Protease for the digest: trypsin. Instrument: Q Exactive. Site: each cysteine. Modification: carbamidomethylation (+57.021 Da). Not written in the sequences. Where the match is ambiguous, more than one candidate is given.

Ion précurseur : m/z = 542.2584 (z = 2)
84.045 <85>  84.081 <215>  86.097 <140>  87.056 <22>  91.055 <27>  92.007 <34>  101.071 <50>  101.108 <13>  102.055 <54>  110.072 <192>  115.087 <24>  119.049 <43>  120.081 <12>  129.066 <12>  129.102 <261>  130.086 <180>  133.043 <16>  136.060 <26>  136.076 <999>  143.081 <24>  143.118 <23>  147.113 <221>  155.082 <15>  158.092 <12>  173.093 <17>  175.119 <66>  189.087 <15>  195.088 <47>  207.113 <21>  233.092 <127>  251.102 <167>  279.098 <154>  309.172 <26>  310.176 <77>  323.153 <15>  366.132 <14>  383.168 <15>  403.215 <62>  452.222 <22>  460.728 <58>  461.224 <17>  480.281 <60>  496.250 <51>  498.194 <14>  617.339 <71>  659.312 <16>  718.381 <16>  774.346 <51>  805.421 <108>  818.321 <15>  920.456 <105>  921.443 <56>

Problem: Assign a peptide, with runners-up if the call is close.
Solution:
- YDSTHGLYK	0.99

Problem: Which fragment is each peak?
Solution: 84.081 imm K-NH3; 86.097 imm L/I; 101.108 imm K; 110.072 imm H; 129.102 y1-H2O; 130.086 y1-NH3; 136.076 imm Y; 147.113 y1; 189.087 internal-ST; 195.088 internal-HG; 251.102 a2; 279.098 b2; 309.172 y5^2+; 310.176 y2; 366.132 b3; 383.168 internal-STHG; 403.215 y7^2+; 460.728 y8^2+; 480.281 y4; 617.339 y5; 718.381 y6; 774.346 b7; 805.421 y7; 920.456 y8

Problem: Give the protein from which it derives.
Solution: Glyceraldehyde-3-phosphate dehydrogenase (PANT1444_LOCUS10261, A0A7S0ELY2), residues 49 to 57.

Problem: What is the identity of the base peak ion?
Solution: The ion imm Y gives the peak at m/z 136.076; it corresponds to the immonium ion of tyrosine.

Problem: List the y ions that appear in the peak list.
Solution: y1, y2, y4, y5, y6, y7 and y8.